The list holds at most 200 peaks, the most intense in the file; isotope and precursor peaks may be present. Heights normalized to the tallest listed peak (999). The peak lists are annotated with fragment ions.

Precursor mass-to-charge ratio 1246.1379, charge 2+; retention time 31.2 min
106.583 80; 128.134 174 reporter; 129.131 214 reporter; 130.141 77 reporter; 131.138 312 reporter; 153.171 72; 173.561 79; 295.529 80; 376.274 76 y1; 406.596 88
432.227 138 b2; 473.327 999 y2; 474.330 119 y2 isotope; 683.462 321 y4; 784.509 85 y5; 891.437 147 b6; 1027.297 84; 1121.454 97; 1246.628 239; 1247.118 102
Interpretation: [TMT6plex]-DSWTATC[Carbamidomethyl]LADGNWTPLPK[TMT6plex]
Est. probability: 90%
Mods: a TMT 6/10/11-plex tag on the N-terminus, carbamidomethylation on C7 and a TMT 6/10/11-plex tag on K18 | Formula: C106[13C]8H173N25[15N]2O33S | Calculated mass: 2490.2619 Da | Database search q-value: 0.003 | Protein: Sushi domain-containing protein (A0A8V1ACY5) | Position in protein: 401-418 | Precursor neutral mass: 2490.261 Da | Stretches of unproven order: D1-S2, W3-T6, C7-W13, P15-L16

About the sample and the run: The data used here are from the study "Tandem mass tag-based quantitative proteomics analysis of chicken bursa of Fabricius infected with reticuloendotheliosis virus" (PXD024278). This sample is of Gallus gallus origin. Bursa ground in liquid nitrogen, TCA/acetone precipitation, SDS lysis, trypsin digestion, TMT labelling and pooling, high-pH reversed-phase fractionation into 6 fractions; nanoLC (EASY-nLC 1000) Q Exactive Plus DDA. Recorded for this sample: strain: specific-pathogen-free chicken; material: bursa of Fabricius; fraction: 5. Peptides were produced with trypsin as the protease. Instrument = Q Exactive Plus; fragmentation = HCD.